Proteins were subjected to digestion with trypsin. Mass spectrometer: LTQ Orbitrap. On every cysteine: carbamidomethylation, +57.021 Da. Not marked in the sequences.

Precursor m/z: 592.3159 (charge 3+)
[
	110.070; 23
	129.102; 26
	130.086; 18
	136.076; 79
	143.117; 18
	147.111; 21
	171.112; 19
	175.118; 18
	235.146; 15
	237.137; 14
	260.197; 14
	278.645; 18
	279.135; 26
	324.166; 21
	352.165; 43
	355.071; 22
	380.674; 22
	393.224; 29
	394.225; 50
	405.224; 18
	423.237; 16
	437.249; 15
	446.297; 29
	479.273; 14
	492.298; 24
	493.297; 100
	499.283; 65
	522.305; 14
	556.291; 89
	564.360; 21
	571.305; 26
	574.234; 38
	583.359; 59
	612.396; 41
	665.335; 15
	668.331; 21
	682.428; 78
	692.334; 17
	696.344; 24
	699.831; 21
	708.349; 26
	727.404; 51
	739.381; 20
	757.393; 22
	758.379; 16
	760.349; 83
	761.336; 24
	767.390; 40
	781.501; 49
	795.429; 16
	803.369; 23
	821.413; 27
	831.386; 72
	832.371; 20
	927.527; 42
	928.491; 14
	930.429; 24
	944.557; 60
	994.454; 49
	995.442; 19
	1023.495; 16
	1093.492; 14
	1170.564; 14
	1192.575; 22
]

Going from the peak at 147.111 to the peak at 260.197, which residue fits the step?
Measured gap 113.086 versus residue mass 113.084: a match to leucine or isoleucine (L/I).

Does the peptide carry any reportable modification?
Yes; oxidation on M6.

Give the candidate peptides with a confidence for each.
RLNDGM(+15.99)GAYVVHSVIK
Probability: 99%

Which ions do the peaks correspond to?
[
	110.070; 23 immonium H
	129.102; 26 y1-H2O
	130.086; 18 y1-NH3
	136.076; 79 immonium Y
	143.117; 18 ?
	147.111; 21 y1
	171.112; 19 ?
	175.118; 18 ?
	235.146; 15 ?
	237.137; 14 int(VH)
	260.197; 14 y2
	278.645; 18 b5²⁺
	279.135; 26 ?
	324.166; 21 int(VHS)
	352.165; 43 b6²⁺
	355.071; 22 ?
	380.674; 22 b7²⁺
	393.224; 29 ?
	394.225; 50 ?
	405.224; 18 ?
	423.237; 16 int(VVHS)
	437.249; 15 int(HSVI)
	446.297; 29 y4
	479.273; 14 ?
	492.298; 24 ?
	493.297; 100 ?
	499.283; 65 ?
	522.305; 14 ?
	556.291; 89 b5
	564.360; 21 ?
	571.305; 26 ?
	574.234; 38 ?
	583.359; 59 y5
	612.396; 41 ?
	665.335; 15 b12²⁺
	668.331; 21 ?
	682.428; 78 y6
	692.334; 17 ?
	696.344; 24 y13²⁺
	699.831; 21 b13-H2O²⁺
	708.349; 26 ?
	727.404; 51 ?
	739.381; 20 ?
	757.393; 22 ?
	758.379; 16 b14²⁺
	760.349; 83 b7
	761.336; 24 ?
	767.390; 40 ?
	781.501; 49 y7
	795.429; 16 ?
	803.369; 23 ?
	821.413; 27 ?
	831.386; 72 b8
	832.371; 20 ?
	927.527; 42 y8-NH3
	928.491; 14 ?
	930.429; 24 ?
	944.557; 60 y8
	994.454; 49 b9
	995.442; 19 ?
	1023.495; 16 ?
	1093.492; 14 b10
	1170.564; 14 ?
	1192.575; 22 b11
]